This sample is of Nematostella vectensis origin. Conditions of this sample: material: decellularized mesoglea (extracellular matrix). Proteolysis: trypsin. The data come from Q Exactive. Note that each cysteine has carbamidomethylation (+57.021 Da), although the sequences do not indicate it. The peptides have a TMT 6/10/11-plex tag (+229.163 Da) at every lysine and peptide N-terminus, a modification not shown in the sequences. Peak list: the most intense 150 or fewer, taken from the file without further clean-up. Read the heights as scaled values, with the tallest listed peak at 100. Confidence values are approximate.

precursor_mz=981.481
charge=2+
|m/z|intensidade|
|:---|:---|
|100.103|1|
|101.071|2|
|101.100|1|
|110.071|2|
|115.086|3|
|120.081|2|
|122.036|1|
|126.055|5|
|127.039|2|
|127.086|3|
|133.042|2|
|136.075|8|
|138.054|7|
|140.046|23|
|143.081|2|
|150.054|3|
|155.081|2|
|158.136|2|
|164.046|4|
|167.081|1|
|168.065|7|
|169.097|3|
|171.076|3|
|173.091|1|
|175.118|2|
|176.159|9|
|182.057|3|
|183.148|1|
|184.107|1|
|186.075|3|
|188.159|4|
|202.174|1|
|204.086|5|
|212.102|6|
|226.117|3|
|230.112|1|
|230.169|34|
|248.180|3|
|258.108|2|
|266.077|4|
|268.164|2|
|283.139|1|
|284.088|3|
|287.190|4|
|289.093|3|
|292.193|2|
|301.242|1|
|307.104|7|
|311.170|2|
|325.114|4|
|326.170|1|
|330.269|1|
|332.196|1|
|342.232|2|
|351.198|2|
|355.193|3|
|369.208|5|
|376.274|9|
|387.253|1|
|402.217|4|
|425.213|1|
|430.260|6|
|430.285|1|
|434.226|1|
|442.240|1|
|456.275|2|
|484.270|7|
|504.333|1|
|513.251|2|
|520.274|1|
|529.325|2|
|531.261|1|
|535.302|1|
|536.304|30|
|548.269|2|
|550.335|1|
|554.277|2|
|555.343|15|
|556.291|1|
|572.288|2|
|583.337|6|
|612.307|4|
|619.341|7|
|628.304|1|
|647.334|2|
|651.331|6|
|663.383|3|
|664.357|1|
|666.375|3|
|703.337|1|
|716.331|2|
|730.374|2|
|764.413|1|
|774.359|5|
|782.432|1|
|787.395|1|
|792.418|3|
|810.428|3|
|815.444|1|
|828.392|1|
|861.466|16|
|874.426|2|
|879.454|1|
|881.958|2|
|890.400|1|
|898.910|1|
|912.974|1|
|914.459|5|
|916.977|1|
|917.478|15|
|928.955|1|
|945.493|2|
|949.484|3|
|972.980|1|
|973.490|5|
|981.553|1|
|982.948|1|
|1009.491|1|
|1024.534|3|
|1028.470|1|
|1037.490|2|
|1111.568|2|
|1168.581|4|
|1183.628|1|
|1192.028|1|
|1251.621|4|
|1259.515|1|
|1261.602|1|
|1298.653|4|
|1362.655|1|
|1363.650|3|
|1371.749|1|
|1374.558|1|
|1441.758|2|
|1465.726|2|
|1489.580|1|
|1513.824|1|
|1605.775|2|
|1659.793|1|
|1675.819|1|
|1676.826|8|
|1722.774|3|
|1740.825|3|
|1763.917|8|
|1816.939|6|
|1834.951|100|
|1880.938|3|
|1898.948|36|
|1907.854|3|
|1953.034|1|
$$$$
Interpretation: GM(+15.99)NVM(+15.99)GSYPIDCK
Reliability: confident
Other contenders: none in contention
Elemental formula: C77[13C]8H138N18[15N]2O26S3; Calculated monoisotopic mass: 1960.9462 Da; Species: Nematostella vectensis; Measured neutral mass: 1960.947 Da
What each peak is: {"133.042": "Imm-C(cam)", "136.075": "Imm-Y", "230.169": "whole tag", "287.190": "b1", "376.274": "y1", "434.226": "b2", "484.270": "b3-64", "520.274": "a3", "536.304": "y2", "548.269": "b3", "583.337": "b4-64", "619.341": "a4", "647.334": "b4", "651.331": "y3", "730.374": "b5-64", "764.413": "y4", "787.395": "b6-64", "861.466": "y5", "874.426": "b7-64", "1024.534": "y6", "1037.490": "b8-64", "1111.568": "y7", "1168.581": "y8", "1251.621": "y9-64", "1362.655": "b11-64"}